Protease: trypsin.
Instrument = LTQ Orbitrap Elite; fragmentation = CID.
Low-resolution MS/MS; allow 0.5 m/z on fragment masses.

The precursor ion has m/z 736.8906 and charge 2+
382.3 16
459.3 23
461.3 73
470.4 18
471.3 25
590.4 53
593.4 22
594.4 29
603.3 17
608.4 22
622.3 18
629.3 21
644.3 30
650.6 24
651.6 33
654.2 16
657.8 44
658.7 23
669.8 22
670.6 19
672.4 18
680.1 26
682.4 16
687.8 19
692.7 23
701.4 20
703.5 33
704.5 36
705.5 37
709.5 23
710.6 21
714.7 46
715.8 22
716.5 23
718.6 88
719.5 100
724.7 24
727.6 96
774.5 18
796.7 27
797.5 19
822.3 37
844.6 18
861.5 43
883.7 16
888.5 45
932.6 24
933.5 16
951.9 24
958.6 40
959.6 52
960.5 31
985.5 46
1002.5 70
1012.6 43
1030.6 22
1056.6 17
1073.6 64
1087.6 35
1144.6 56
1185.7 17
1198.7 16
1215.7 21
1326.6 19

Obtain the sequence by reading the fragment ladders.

Converting the precursor at m/z 736.8906 (2+) to neutral mass gives 1471.767 Da.

Reading from the C-terminal end, the y series starts at water plus a proton (19.018):
y(n) 461.3: +442.3 = an unread stretch
y(n) 590.4: +129.1 = E
y(n) 703.5: +113.1 = L/I
y(n) 774.5: +71.0 = A
y(n) 888.5: +114.0 = N
y(n) 1002.5: +114.0 = N
y(n) 1073.6: +71.1 = A
y(n) 1144.6: +71.0 = A
y(n) 1215.7: +71.1 = A
End of the y ladder to MH+: 257.1 = possibly A + W, or E + K/Q, or R + T

b series, read from the N-terminus, starting from a proton (1.007):
b(n) 471.3: +470.3 = an unread stretch
b(n) 1012.6: +541.3 = an unread stretch
b(n) 1198.7: +186.1 = possibly W, or A + D, or E + G, or S + V
b(n) 1326.6: +127.9 = K/Q
From the final b ion to the whole peptide (MH+ minus water): 128.2 = K/Q

The steps fix {257.1}AAANNALE{186.1}(K/Q)(K/Q), where a mass stands for residues that they leave open. Each L may be isoleucine.

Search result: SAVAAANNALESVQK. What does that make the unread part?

SAV weighs 257.138, for the gap of 257.1.
SV weighs 186.100, for the gap of 186.1.
Total: 1471.763 Da calculated, 1471.767 Da from the precursor.

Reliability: 0.99
What each peak is:
m/z 382.3: b5-H2O+
m/z 461.3: y4+
m/z 471.3: b6+
m/z 590.4: y5+
m/z 608.4: y12++
m/z 657.8: y13++
m/z 682.4: b8-NH3+
m/z 703.5: y6+
m/z 727.6: parent-H2O++
m/z 774.5: y7+
m/z 888.5: y8+
m/z 1002.5: y9+
m/z 1012.6: b11+
m/z 1073.6: y10+
m/z 1144.6: y11+
m/z 1198.7: b13+
m/z 1215.7: y12+
m/z 1326.6: b14+